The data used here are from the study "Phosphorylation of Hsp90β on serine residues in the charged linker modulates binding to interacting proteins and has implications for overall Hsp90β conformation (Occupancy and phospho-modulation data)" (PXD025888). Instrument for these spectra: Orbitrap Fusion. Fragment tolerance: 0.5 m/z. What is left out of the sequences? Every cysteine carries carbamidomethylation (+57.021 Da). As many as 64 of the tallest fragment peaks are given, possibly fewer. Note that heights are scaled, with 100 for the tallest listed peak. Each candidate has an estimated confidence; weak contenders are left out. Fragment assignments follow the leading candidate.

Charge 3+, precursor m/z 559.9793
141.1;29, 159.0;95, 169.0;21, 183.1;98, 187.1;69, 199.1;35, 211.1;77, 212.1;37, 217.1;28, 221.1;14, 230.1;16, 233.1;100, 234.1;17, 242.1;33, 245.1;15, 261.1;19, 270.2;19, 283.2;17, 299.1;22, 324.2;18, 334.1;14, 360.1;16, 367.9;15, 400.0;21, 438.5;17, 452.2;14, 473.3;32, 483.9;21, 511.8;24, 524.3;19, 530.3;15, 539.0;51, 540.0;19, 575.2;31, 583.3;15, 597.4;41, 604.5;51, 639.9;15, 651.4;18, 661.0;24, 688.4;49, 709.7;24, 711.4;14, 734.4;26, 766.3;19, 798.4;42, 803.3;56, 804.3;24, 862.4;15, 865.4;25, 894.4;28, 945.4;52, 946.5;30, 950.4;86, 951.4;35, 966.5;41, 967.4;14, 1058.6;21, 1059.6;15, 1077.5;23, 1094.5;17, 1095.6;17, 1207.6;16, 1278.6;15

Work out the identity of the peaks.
[(233.1, "a2+"), (604.5, "y11++"), (597.4, "y6+"), (966.5, "y9+"), (734.4, "y7+"), (865.4, "y8+"), (661.0, "y12++"), (709.7, "y13++"), (483.9, "y9++"), (261.1, "b2+"), (283.2, "y3+"), (1094.5, "y10+"), (1207.6, "y11+"), (367.9, "y7++"), (967.4, "y9+ isotope")]

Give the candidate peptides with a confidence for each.
* LFPLIQTMHSNLAGK[Label:13C(6)15N(2)], 99%

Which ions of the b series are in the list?
b2.

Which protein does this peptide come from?
Polyadenylate-binding protein 4 (PABPC4, Q13310), residues 575 to 589.

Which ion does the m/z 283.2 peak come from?
The peak at m/z 283.2 is assigned to y3+, which represents the last 3 residues (AGK), charge 1+.